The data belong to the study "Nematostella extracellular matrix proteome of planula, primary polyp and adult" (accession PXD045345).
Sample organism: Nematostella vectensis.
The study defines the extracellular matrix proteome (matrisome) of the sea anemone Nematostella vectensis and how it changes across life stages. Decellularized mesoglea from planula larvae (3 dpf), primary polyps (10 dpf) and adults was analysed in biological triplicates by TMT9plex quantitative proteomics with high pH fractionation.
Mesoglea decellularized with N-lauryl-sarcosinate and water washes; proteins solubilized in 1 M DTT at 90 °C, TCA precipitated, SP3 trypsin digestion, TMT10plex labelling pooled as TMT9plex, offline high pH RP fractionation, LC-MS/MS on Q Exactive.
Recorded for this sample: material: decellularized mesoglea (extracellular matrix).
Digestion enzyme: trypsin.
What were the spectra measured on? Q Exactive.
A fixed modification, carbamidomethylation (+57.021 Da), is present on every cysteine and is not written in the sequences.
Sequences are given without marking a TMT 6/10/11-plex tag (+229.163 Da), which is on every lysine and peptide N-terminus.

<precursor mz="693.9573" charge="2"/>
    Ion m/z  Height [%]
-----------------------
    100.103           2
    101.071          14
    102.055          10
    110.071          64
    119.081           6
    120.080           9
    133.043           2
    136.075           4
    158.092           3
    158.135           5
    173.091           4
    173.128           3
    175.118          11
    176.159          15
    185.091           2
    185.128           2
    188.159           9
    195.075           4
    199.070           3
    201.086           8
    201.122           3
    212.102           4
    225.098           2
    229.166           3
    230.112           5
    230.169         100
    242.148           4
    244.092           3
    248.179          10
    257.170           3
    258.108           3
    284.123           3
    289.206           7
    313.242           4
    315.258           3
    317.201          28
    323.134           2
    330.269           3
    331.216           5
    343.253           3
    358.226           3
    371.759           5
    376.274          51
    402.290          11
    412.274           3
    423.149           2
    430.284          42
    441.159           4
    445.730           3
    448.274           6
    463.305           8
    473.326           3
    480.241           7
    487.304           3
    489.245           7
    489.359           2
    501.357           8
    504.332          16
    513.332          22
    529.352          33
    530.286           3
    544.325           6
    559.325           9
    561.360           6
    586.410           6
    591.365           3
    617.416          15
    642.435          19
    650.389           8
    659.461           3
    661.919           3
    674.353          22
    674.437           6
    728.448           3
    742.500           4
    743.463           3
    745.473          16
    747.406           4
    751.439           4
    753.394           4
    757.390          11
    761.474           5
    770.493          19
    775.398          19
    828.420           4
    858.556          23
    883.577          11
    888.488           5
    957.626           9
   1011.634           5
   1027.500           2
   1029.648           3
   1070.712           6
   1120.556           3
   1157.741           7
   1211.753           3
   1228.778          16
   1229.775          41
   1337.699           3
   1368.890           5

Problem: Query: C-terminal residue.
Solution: Lysine, K.

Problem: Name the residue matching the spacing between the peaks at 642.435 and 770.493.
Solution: Gap: 128.058 | Match: glutamine (Q) | Residue mass: 128.059

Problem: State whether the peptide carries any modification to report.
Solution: No reportable modification.

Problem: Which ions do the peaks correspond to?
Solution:
imm Q: 101.071
cleaved tag: 230.169
a1: 289.206
b1: 317.201
y1: 376.274
a2: 402.290
b2-H2O: 412.274
b2: 430.284
y2-NH3: 487.304
a3: 501.357
y2: 504.332
b3: 529.352
y3: 617.416
b4: 642.435
y4-NH3: 728.448
a5: 742.500
y4: 745.473
b5: 770.493
y5: 858.556
b6: 883.577
y6: 957.626
b7: 1011.634
y7: 1070.712

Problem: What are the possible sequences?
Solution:
1) SLVLQLQK (confidence 0.99)